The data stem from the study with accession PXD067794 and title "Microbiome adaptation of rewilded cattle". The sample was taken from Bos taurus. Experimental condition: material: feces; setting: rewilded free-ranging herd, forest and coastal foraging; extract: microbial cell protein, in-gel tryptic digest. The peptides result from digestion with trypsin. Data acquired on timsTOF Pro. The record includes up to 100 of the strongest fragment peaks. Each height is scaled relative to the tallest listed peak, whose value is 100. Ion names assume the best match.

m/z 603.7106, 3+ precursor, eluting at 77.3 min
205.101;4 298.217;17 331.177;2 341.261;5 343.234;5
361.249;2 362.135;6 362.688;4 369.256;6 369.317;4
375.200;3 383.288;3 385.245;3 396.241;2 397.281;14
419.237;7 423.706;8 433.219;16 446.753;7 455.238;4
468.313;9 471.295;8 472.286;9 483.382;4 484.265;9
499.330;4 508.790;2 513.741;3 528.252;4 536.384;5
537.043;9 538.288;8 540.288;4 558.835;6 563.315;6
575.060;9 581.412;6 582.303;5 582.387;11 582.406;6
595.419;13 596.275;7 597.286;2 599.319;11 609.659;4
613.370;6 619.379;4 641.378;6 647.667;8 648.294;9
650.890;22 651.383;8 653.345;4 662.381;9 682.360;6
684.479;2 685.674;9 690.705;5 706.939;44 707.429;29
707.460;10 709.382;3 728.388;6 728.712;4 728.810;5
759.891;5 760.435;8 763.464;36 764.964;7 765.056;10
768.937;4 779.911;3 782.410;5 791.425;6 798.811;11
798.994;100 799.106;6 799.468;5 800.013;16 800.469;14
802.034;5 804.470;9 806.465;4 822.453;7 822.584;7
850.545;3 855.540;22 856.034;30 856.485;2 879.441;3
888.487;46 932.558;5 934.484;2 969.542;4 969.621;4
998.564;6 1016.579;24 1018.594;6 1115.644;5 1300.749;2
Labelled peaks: 343.234 y3-18; 361.249 y3; 397.281 b4; 508.790 y8(2+); 563.315 y4; 581.412 b6; 641.378 y11-18(2+); 662.381 y5; 706.939 y12(2+); 763.464 y13(2+); 791.425 y6; 798.994 y14(2+); 855.540 y15(2+); 856.034 y15(2+) isotope; 888.487 y7; 998.564 y8-18; 1016.579 y8; 1115.644 y9
First choice: VLALLALVKPEVW(ox)TLK - 90%
Theoretical neutral mass: 1808.1175 Da; Bond coverage: 12 of 15; Protein's organism: Bos taurus; Order not shown by the fragments: L5-A6, T14-K16